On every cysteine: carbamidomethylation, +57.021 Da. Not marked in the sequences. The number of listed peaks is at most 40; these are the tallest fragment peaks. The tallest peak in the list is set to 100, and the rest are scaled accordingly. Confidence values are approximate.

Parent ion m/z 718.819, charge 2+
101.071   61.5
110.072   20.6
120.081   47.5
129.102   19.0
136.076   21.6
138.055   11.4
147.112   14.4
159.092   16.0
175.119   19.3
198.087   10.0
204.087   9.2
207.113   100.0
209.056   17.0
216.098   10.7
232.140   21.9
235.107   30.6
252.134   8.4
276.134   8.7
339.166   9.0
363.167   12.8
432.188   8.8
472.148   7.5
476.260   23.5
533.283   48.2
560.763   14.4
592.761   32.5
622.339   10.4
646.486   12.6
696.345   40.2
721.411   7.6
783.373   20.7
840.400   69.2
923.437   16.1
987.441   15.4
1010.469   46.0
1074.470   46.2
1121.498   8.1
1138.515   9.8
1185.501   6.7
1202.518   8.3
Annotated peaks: immonium Q 101.071 | immonium F 120.081 | immonium Y 136.076 | y1 175.119 | internal QS-18 198.087 | a2 207.113 | internal QS 216.098 | y2 232.140 | b2 235.107 | internal FQ 276.134 | b3 363.167 | b4-18 432.188 | y4 476.260 | y5 533.283 | y11-18^2+ 592.761 | y6 696.345 | y7 783.373 | y8 840.400 | y9-64 923.437 | y9 987.441 | y10-64 1010.469 | y10 1074.470 | y11-17 1185.501 | y11 1202.518
Peptide candidates:
1. SFQSM[Oxidation]GSYGPFGR (prob. 0.99)
Mods: oxidation on M5
Elemental formula: C63H89N17O20S
Share of listed intensity explained: 79%
Protein's organism: Homo sapiens
Precursor neutral mass: 1435.623 Da

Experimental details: The sample originates from Homo sapiens. The sample: tag: FLAG. Ions fragmented via HCD.